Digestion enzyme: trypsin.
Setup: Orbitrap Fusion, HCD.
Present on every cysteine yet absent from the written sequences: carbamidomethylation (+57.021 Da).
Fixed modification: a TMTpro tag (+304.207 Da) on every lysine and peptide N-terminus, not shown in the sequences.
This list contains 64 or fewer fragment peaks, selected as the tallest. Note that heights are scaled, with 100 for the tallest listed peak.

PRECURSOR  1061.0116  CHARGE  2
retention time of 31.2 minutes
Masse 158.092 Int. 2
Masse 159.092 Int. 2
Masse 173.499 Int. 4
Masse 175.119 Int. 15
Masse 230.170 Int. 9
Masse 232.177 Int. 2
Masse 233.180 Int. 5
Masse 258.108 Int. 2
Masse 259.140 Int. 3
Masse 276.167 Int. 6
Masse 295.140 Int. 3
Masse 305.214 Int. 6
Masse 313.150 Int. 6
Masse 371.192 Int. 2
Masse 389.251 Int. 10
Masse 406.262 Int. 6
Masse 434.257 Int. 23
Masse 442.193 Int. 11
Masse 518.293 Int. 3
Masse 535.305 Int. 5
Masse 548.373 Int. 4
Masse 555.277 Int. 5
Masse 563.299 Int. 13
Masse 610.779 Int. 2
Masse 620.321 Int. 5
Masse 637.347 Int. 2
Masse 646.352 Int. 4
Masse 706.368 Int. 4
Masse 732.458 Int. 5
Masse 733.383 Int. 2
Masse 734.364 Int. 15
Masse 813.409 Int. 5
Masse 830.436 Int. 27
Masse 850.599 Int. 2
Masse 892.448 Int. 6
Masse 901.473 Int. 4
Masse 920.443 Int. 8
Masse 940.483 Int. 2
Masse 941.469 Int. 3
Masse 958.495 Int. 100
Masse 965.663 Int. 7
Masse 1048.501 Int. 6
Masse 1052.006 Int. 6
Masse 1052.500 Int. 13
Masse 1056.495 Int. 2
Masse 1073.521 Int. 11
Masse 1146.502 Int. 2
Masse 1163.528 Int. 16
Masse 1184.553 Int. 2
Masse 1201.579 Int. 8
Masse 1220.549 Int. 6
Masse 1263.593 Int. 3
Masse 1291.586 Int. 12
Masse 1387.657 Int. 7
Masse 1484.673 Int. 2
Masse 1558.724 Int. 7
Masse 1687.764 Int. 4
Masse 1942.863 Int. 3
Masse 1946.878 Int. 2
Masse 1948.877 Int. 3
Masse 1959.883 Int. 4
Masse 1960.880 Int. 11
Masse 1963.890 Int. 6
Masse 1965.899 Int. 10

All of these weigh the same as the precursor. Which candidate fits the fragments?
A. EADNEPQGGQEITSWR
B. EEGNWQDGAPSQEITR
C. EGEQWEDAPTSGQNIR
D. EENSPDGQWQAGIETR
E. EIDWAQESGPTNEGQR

B (EEGNWQDGAPSQEITR).

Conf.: 0.99
Fragment assignments: 175.119 (y1), 276.167 (y2), 389.251 (y3), 518.293 (y4), 646.352 (y5), 733.383 (y6), 830.436 (y7), 901.473 (y8), 958.495 (y9), 1073.521 (y10), 1201.579 (y11), 1387.657 (y12), 1558.724 (y14), 1687.764 (y15), 434.257 (b1), 563.299 (b2), 620.321 (b3), 734.364 (b4), 920.443 (b5), 1048.501 (b6), 1163.528 (b7), 1220.549 (b8), 1291.586 (b9), 158.092 (y1-NH3), 259.140 (y2-NH3), 813.409 (y7-NH3), 940.483 (y9-H2O), 941.469 (y9-NH3), 1056.495 (y10-NH3), 1184.553 (y11-NH3), 1484.673 (y13-NH3), 1146.502 (b7-NH3), 406.262 (a1), 535.305 (a2), 706.368 (a4), 892.448 (a5), 1263.593 (a9), 1052.006 (p-H2O^2+), 1052.500 (p-NH3^2+), 258.108 (int QE), 295.140 (int PSQ-H2O), 313.150 (int PSQ), 371.192 (int QEI), 442.193 (int PSQE), 555.277 (int PSQEI), 159.092 (W immonium), 305.214 (cleaved tag)